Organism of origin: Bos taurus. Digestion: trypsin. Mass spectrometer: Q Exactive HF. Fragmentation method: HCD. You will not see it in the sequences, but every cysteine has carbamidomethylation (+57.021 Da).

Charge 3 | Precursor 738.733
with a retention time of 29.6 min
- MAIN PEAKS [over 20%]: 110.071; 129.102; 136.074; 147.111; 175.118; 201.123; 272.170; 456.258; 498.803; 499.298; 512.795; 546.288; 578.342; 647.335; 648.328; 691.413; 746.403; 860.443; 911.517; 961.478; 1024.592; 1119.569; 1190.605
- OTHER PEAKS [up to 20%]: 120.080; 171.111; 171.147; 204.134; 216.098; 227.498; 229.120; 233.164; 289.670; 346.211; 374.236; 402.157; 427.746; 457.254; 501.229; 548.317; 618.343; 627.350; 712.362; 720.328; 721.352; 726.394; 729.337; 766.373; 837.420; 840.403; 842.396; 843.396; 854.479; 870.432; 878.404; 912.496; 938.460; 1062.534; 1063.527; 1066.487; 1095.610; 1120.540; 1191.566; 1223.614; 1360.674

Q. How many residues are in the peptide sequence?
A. 22 residues long.

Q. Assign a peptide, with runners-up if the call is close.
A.
#1 KAGIAHLYGIAGTTNVTGDQVK: confident, 99%

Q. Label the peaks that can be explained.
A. 147.11 y1, 374.24 y3, 546.29 y5, 647.34 y6, 746.40 y7, 860.44 y8, 961.48 y9, 1062.53 y10, 1119.57 y11, 1190.61 y12, 578.34 b6, 289.67 b6^2, 691.41 b7, 346.21 b7^2, 854.48 b8, 427.75 b8^2, 911.52 b9, 456.26 b9^2, 1024.59 b10, 512.80 b10^2, 1095.61 b11, 548.32 b11^2, 627.35 b13^2, 129.10 y1-18, 120.08 b3-18^2, 618.34 b13-18^2, 726.39 b15-17^2, 171.11 int GI, 201.12 int VT, 216.10 int TN, 402.16 int TGDQ, 110.07 Imm-H, 136.07 Imm-Y

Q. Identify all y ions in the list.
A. y1, y3, y5, y6, y7, y8, y9, y10, y11 and y12.

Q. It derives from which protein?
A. Fructose-1,6-bisphosphatase 1 (FBP1, Q3SZB7), residues 51 to 72; it is shared, with other genes numbering 1.